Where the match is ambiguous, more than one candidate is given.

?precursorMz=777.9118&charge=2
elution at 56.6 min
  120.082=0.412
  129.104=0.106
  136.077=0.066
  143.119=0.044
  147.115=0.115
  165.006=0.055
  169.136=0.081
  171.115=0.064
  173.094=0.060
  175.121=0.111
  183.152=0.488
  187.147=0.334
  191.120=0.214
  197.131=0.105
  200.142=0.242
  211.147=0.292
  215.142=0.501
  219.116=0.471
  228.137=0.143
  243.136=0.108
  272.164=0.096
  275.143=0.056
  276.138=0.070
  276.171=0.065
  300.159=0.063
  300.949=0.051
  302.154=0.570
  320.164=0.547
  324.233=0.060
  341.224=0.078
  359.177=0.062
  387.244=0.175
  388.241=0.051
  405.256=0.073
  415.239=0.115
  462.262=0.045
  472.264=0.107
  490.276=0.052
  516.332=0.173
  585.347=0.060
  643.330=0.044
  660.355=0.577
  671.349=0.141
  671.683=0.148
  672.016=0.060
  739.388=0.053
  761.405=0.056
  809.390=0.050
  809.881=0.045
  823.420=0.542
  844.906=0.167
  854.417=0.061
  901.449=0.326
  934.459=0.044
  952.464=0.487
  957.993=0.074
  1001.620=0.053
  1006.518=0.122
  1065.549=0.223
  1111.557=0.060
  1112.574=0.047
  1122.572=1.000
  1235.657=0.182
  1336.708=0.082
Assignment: FATIGLEYPTWTR
Chance of being right: 0.99
Mods: none | Calculated monoisotopic mass: 1553.7878 Da | Mass error: +13.6 ppm | Bond coverage: 9 of 12 | Protein match: Accessory Sec system protein Asp1 (asp1, A0AB35FZ20) | Residues: 108-120 | Observed mass: 1553.809 Da
Ions assigned: 120.082 [F immonium] | 136.077 [Y immonium] | 143.119 [int IG-CO] | 171.115 [int IG] | 173.094 [int AT] | 175.121 [y(1)] | 187.147 [int TI-CO] | 191.120 [a(2)] | 197.131 [int TI-H2O] | 215.142 [int TI] | 219.116 [b(2)] | 243.136 [int LE] | 272.164 [int TIG] | 276.171 [y(2)] | 300.159 [int GLE] | 302.154 [b(3)-H2O] | 320.164 [b(3)] | 415.239 [b(4)-H2O] | 472.264 [b(5)-H2O] | 490.276 [b(5)] | 585.347 [b(6)-H2O] | 643.330 [y(5)-NH3] | 660.355 [y(5)] | 823.420 [y(6)] | 934.459 [y(7)-H2O] | 952.464 [y(7)] | 1065.549 [y(8)] | 1122.572 [y(9)] | 1235.657 [y(10)] | 1336.708 [y(11)]

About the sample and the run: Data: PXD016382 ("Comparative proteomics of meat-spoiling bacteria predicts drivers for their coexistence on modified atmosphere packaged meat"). Sample conditions: material: bacterial cells; medium: meat simulation medium; time: exponential growth phase. Digestion of the proteins employed trypsin. How were the spectra acquired? On Q Exactive HF-X, using HCD.